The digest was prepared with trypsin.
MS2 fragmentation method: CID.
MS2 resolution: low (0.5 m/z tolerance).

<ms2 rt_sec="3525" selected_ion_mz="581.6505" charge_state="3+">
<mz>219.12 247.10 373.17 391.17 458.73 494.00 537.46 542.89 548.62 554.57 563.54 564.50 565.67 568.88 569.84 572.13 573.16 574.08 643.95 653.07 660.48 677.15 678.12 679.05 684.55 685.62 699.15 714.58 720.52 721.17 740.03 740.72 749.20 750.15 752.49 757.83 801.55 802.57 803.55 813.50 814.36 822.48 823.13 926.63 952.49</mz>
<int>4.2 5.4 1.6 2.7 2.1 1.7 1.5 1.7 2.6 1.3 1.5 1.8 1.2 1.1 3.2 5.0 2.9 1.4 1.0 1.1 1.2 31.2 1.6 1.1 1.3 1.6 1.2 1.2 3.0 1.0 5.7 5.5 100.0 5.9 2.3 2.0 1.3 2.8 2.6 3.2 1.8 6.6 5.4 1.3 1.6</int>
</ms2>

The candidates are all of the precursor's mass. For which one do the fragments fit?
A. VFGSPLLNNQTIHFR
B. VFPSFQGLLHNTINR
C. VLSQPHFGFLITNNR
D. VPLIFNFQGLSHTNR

Pick A, VFGSPLLNNQTIHFR. Matched b and y ions stand at 10 for A, 4 for B, 2 for C and 4 for D.

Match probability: 99%
Identified fragments: a2 219.12, b2 247.10, b4 391.17, y11^2 677.15, y12^2 720.52, y13-H2O^2 740.03, y13^2 749.20, y14-H2O^2 813.50, y14^2 822.48